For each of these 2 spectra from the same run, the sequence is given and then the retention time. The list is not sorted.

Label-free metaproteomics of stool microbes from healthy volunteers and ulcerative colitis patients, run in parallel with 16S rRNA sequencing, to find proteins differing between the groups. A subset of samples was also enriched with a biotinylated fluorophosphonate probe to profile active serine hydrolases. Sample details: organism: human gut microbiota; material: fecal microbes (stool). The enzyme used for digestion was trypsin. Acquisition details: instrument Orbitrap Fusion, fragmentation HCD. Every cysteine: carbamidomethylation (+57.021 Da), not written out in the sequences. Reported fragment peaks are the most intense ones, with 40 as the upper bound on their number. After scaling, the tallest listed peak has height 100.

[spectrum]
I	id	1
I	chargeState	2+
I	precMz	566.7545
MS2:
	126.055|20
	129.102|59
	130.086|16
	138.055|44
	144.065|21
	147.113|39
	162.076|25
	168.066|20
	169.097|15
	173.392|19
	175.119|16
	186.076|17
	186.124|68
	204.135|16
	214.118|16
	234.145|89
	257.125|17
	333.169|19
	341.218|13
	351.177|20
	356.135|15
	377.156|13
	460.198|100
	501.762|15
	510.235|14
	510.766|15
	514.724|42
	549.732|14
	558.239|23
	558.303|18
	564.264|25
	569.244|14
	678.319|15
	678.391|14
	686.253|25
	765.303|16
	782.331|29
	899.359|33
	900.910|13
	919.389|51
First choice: NVHW[+31.9898]AGSDSK (0.90)
Fragment assignments:
- 460.198: y8^2
- 234.145: y2
- 186.124: a2
- 129.102: y1-H2O
- 919.389: y8
- 147.113: y1
- 899.359: b8
- 782.331: y7
- 564.264: y6
- 558.239: p-NH3^2
- 351.177: b3
- 333.169: b3-H2O
- 130.086: y1-NH3
- 214.118: b2
- 765.303: y7-NH3
- 356.135: internal HW[+31.9898]
- 569.244: b4
Recorded at 5.7 min

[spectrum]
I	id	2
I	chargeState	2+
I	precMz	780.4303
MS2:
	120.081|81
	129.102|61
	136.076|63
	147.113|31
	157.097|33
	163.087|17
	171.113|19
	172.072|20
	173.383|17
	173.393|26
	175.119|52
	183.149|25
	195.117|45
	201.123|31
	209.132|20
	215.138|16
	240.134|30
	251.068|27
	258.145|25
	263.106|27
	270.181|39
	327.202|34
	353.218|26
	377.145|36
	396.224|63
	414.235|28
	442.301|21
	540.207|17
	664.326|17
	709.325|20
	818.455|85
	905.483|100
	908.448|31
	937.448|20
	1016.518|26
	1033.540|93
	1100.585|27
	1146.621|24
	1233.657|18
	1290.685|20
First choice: [+43.0058]-LLGSLQSPITNFAR (0.85)
Fragment assignments:
- 905.483: y8
- 1033.540: y9
- 818.455: y7
- 120.081: Imm-F
- 396.224: b4-H2O
- 129.102: a1
- 175.119: y1
- 270.181: b2
- 327.202: b3
- 157.097: b1
- 201.123: internal SL
- 240.134: internal LGS-H2O
- 414.235: b4
- 1016.518: y9-NH3
- 258.145: internal LGS
- 1146.621: y10
- 1290.685: y12
- 171.113: internal LG
- 1233.657: y11
- 215.138: internal IT
Recorded at 202.1 min